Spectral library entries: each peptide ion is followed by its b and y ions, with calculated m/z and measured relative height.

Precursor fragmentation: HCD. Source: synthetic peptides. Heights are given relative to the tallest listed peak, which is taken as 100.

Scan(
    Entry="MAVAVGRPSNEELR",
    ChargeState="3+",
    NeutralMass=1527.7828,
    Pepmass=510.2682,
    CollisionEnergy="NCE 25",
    peaks=[(175.119, 1, "y1"), (203.085, 32, "b2"), (288.203, 5, "y2"), (302.153, 12, "b3"), (343.194, 1, "b7(2+)"), (373.190, 5, "b4"), (417.246, 1, "y3"), (422.712, 1, "y7(2+)"), (472.259, 1, "b5"), (492.258, 1, "b10(2+)"), (500.762, 1, "y8(2+)"), (529.273, 28, "y9(2+)"), (529.280, 28, "b6"), (546.288, 1, "y4"), (578.807, 42, "y10(2+)"), (614.326, 100, "y11(2+)"), (660.331, 1, "y5"), (663.860, 82, "y12(2+)"), (685.381, 1, "b7"), (699.378, 42, "y13(2+)"), (747.363, 1, "y6"), (844.416, 2, "y7"), (983.509, 1, "b10")]
)

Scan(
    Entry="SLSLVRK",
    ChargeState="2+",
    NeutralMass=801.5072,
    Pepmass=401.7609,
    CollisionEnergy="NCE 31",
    peaks=[(147.113, 6, "y1"), (201.123, 22, "b2"), (288.155, 4, "b3"), (301.703, 11, "y5(2+)"), (303.214, 2, "y2"), (358.245, 5, "y6(2+)"), (401.239, 18, "b4"), (402.282, 8, "y3"), (515.366, 12, "y4"), (602.398, 100, "y5")]
)

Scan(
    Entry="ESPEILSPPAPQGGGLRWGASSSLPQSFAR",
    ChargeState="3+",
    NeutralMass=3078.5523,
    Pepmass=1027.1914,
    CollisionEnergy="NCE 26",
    peaks=[(175.119, 1, "y1"), (217.082, 1, "b2"), (314.135, 2, "b3"), (353.188, 1, "y6(2+)"), (443.177, 9, "b4"), (556.261, 14, "b5"), (669.345, 13, "b6"), (705.368, 2, "y6"), (756.377, 15, "b7"), (775.397, 29, "y14(2+)"), (853.430, 1, "b8"), (860.450, 1, "y16(2+)"), (888.961, 1, "y17(2+)"), (905.484, 1, "y8"), (917.471, 2, "y18(2+)"), (981.501, 1, "y19(2+)"), (992.516, 1, "y9"), (1021.520, 4, "b10"), (1030.027, 10, "y20(2+)"), (1065.546, 1, "y21(2+)"), (1079.548, 1, "y10"), (1114.072, 9, "y22(2+)"), (1162.598, 100, "y23(2+)"), (1206.114, 50, "y24(2+)"), (1207.607, 8, "y12"), (1262.656, 24, "y25(2+)"), (1319.198, 4, "y26(2+)"), (1383.720, 1, "y27(2+)"), (1393.686, 1, "y13"), (1432.246, 1, "y28(2+)")]
)

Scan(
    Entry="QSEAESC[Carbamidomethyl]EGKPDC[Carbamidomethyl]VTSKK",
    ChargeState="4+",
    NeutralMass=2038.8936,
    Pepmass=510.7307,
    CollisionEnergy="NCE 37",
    peaks=[(147.113, 36, "y1"), (216.098, 14, "b2"), (275.208, 21, "y2"), (345.140, 6, "b3"), (361.697, 7, "y6(2+)"), (362.240, 29, "y3"), (416.178, 16, "b4"), (463.287, 69, "y4"), (467.737, 43, "y8(2+)"), (470.223, 15, "y12(3+)"), (531.784, 15, "y9(2+)"), (545.220, 15, "b5"), (560.295, 37, "y10(2+)"), (562.356, 13, "y5"), (624.816, 43, "y11(2+)"), (704.832, 22, "y12(2+)"), (722.387, 17, "y6"), (748.348, 34, "y13(2+)"), (812.869, 7, "y14(2+)"), (837.413, 10, "y7"), (848.387, 7, "y15(2+)"), (934.466, 100, "y8"), (1119.583, 11, "y10")]
)

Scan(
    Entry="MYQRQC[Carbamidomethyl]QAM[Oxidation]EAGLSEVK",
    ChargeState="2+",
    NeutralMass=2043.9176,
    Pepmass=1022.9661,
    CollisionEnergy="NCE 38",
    peaks=[(147.113, 73, "y1"), (246.181, 100, "y2"), (462.256, 53, "y4"), (579.271, 15, "b4"), (632.361, 16, "y6"), (671.771, 17, "b10(2+)"), (707.329, 13, "b5"), (735.800, 13, "b12(2+)"), (867.360, 14, "b6"), (995.419, 36, "b7"), (1066.456, 46, "b8")]
)

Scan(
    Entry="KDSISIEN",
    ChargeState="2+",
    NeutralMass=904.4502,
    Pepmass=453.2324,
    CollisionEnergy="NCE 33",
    peaks=[(133.061, 100, "y1"), (244.129, 16, "b2"), (262.103, 8, "y2"), (331.161, 8, "b3"), (375.187, 1, "y3"), (444.245, 7, "b4"), (531.277, 10, "b5"), (644.361, 9, "b6"), (773.404, 4, "b7")]
)

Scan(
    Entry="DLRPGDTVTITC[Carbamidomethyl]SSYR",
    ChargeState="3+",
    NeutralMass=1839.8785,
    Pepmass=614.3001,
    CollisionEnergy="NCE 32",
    peaks=[(175.119, 13, "y1"), (229.118, 5, "b2"), (336.642, 4, "y5(2+)"), (338.182, 4, "y2"), (378.188, 5, "b7(2+)"), (385.219, 13, "b3"), (387.166, 7, "y6(2+)"), (425.214, 7, "y3"), (427.722, 3, "b8(2+)"), (443.708, 1, "y7(2+)"), (478.246, 14, "b9(2+)"), (494.232, 3, "y8(2+)"), (512.246, 30, "y4"), (539.294, 5, "b5"), (585.312, 4, "b11(2+)"), (654.321, 25, "b6"), (672.277, 48, "y5"), (755.368, 44, "b7"), (773.325, 100, "y6"), (854.437, 27, "b8"), (886.409, 28, "y7"), (955.484, 23, "b9"), (987.456, 37, "y8"), (1068.568, 6, "b10"), (1169.616, 1, "b11")]
)

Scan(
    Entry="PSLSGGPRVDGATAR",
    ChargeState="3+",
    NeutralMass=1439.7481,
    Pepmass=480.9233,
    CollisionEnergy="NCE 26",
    peaks=[(175.119, 2, "y1"), (185.092, 14, "b2"), (298.176, 2, "b3"), (376.706, 1, "b8(2+)"), (385.208, 3, "b4"), (426.240, 1, "b9(2+)"), (471.759, 2, "y9(2+)"), (475.262, 16, "y5"), (483.754, 8, "b10(2+)"), (500.270, 3, "y10(2+)"), (512.265, 1, "b11(2+)"), (528.781, 18, "y11(2+)"), (572.297, 51, "y12(2+)"), (590.289, 2, "y6"), (628.839, 63, "y13(2+)"), (633.826, 1, "b14(2+)"), (672.355, 100, "y14(2+)"), (689.358, 1, "y7")]
)